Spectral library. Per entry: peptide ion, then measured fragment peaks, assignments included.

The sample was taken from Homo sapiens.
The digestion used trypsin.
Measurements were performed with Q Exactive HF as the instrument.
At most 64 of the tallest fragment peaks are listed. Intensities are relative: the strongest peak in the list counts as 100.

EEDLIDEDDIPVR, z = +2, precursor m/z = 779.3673
142.098 | 18.19
218.048 | 19.95
242.255 | 19.35
356.109 | 38.26 <b3-H2O>
371.241 | 33.91 <y3>
374.118 | 21.79 <b3>
469.201 | 25.93
484.325 | 34.79 <y4>
714.381 | 29.22 <y6>
825.697 | 20.23
958.449 | 100.00 <y8>
1071.535 | 39.60 <y9>
1434.954 | 22.17
Assignment confidence: secure, 99%

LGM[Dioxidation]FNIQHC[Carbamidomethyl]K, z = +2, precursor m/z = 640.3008
120.081 | 39.40 <imm F>
136.043 | 40.26
136.075 | 37.89
143.118 | 18.44 <a2>
147.113 | 32.21 <y1>
165.541 | 18.95
166.804 | 17.44
171.113 | 26.83 <b2>
192.093 | 17.08
216.458 | 35.98
216.481 | 80.98
221.059 | 30.91 <internal-GM[Dioxidation]>
242.149 | 19.74 <internal-IQ>
251.149 | 19.81
302.264 | 18.08
307.142 | 87.77 <y2>
334.143 | 100.00 <b3>
444.202 | 54.26 <y3>
473.735 | 21.64 <y7 2+>
555.242 | 49.89 <y8 2+>
572.258 | 36.19 <y4>
583.761 | 43.36 <y9 2+>
610.995 | 20.98
685.341 | 26.32 <y5>
799.383 | 59.36 <y6>
946.459 | 43.06 <y7>
Assignment confidence: probable, 90%